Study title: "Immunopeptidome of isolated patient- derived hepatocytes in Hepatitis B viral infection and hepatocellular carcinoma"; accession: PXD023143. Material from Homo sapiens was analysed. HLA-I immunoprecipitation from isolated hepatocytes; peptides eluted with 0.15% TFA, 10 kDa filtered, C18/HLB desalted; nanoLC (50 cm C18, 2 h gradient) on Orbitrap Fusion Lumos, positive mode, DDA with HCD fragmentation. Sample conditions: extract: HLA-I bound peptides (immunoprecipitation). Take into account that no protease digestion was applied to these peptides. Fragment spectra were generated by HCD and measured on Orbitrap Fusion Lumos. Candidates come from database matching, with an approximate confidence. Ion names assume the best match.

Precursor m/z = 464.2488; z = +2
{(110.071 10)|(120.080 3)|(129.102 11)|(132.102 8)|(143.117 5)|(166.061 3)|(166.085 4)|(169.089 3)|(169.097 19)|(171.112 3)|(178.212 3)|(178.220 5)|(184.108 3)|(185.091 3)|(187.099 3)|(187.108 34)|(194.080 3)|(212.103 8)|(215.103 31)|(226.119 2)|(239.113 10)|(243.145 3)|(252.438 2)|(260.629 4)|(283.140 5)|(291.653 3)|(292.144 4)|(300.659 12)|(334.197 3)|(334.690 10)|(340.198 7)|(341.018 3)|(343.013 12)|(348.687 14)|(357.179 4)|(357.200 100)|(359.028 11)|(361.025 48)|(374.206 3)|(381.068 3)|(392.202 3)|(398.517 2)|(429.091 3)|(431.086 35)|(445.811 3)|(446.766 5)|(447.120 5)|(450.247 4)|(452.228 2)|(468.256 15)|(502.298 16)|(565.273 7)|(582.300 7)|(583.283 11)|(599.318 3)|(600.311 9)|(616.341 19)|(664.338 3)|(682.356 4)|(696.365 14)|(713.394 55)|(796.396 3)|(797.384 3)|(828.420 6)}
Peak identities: 132.102: y1, 184.108: PN-CO internal, 187.108: a2, 212.103: PN internal, 215.103: b2, 243.145: NK internal, 340.198: PNK internal, 348.687: y6-NH3^2, 357.179: y3-NH3, 357.200: y6^2, 374.206: y3, 468.256: PNKQ internal, 502.298: y4, 582.300: PNKQN internal, 599.318: y5-NH3, 616.341: y5, 664.338: b6-H2O, 682.356: b6, 696.365: y6-NH3, 713.394: y6, 796.396: b7, 828.420: y7
Candidate sequences:
1. VDPNKQNL (99%)
Elemental formula: C39H66N12O14
Mass error: +1.0 ppm
Bond coverage: 7 of 7
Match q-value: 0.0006
Protein match: Carbamoyl-phosphate synthase [ammonia], mitochondrial (CPS1, P31327)
Position in protein: 193-200
Protein's organism: Homo sapiens
Measured neutral mass: 926.483 Da
Residues the ladder does not order: none